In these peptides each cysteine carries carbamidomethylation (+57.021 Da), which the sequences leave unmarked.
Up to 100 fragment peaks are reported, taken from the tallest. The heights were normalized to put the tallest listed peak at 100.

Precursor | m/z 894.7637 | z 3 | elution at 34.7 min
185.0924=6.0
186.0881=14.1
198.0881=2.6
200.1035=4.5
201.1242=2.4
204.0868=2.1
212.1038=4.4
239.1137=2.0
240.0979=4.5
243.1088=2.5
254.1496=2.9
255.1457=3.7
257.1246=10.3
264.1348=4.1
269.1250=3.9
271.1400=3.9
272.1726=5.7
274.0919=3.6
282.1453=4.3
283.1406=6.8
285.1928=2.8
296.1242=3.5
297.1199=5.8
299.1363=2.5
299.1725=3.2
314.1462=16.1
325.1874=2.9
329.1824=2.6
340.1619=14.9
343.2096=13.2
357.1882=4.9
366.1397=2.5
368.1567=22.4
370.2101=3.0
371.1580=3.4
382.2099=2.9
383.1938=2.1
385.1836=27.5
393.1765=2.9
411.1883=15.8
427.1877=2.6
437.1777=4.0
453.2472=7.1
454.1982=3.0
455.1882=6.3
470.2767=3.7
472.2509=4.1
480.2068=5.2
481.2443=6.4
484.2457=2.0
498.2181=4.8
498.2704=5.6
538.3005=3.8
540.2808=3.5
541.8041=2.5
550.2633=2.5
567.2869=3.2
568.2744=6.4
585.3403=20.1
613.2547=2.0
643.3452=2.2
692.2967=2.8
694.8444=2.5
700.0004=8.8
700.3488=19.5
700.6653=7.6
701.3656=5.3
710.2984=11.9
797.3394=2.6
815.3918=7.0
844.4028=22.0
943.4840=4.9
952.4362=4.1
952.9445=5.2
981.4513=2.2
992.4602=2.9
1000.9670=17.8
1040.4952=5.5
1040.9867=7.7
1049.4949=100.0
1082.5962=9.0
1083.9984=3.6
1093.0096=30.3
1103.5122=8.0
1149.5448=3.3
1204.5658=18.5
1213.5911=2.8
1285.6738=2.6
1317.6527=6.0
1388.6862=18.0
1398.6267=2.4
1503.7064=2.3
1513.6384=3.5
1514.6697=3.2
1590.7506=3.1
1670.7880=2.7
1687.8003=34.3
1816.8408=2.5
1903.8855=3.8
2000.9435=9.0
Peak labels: 272.1726 (y2 +PR); 343.2096 (y3 +A); 472.2509 (y4 +E); 585.3403 (y5 +I); 815.3918 (y7 +DD); 943.4840 (y8 +K); 1103.5122 (y9 +C); 1204.5658 (y10 +T); 1317.6527 (y11 +I); 1388.6862 (y12 +A); 694.8444 (y12++); 1503.7064 (y13 +D); 1590.7506 (y14 +S); 1687.8003 (y15 +P); 844.4028 (y15++); 1816.8408 (y16 +E); 1903.8855 (y17 +S); 952.4362 (y17++); 2000.9435 (y18 +P); 1000.9670 (y18++); 1049.4949 (y19++ +P); 1093.0096 (y20++ +S); 1149.5448 (y21++ +I); 1213.5911 (y23++ +GA); 186.0881 (b2 +NA); 257.1246 (b3 +A); 314.1462 (b4 +G); 385.1836 (b5 +A); 498.2704 (b6 +I); 255.1457 (y2-NH3); 1670.7880 (y15-NH3); 992.4602 (y18-NH3++); 1040.4952 (y19-H2O++); 1040.9867 (y19-NH3++); 1083.9984 (y20-H2O++); 239.1137 (b3-H2O); 240.0979 (b3-NH3); 297.1199 (b4-NH3); 368.1567 (b5-NH3); 481.2443 (b6-NH3); 567.2869 (b7-H2O); 568.2744 (b7-NH3); 357.1882 (a5); 470.2767 (a6); 185.0924 (SP internal); 200.1035 (AAG internal); 201.1242 (IS internal); 264.1348 (SPP-H2O internal); 271.1400 (AAGA internal); 282.1453 (SPP internal); 329.1824 (GAIS internal); 371.1580 (PSDA internal); 411.1883 (PPSE internal); 498.2181 (PSEPS internal); 952.9445 (y17++ iso1)
Sequences that fit:
* NAAGAISPPSEPSDAITCKDDIEAPR [0.99]
PTMs: only the fixed ones
Chemical formula: C111H180N32O43S
Monoisotopic mass: 2681.2603 Da
Mass error: +3.4 ppm
Explained intensity: 74%
Bonds covered: 22 of 25
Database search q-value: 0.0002

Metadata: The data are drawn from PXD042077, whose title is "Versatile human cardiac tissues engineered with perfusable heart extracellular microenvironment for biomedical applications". The sample material stems from Sus scrofa domesticus. Experimental condition: material: decellularized heart extracellular matrix hydrogel. The protease here was trypsin. MS/MS on Q Exactive HF, fragmentation by HCD.